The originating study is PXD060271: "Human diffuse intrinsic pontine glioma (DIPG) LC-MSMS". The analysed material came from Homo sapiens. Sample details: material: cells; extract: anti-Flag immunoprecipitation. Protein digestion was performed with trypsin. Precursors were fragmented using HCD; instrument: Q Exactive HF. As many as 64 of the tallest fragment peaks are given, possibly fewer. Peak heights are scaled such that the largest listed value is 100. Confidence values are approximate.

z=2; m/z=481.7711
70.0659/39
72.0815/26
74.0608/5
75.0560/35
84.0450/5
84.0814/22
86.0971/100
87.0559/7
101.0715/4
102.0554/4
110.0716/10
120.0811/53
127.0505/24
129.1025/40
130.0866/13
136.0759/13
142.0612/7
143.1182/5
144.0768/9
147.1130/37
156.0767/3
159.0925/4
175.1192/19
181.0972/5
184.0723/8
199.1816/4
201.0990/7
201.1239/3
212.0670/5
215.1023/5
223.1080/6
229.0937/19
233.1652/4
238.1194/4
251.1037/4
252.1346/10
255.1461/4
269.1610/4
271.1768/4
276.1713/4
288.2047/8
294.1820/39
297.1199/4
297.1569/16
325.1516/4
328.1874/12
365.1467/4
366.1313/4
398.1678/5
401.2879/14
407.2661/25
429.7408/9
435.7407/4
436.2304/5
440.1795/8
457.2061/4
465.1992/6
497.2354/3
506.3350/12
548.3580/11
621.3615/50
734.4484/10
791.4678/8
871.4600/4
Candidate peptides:
- [+57.0215]-NGLDVLFK: 80%
Observed mass: 961.528 Da
What each peak is: 72.08 -> imm(V), 84.08 -> imm(K-NH3), 86.10 -> imm(L/I), 87.06 -> imm(N), 120.08 -> imm(F), 129.10 -> y1-H2O, 130.09 -> y1-NH3, 144.08 -> a1, 147.11 -> y1, 201.10 -> a2, 212.07 -> b2-NH3, 215.10 -> internal-DV, 229.09 -> b2, 276.17 -> y2-H2O, 294.18 -> y2, 325.15 -> b3-NH3, 328.19 -> internal-LDV, 407.27 -> y3, 440.18 -> b4-NH3, 457.21 -> b4, 506.34 -> y4, 621.36 -> y5, 734.45 -> y6, 791.47 -> y7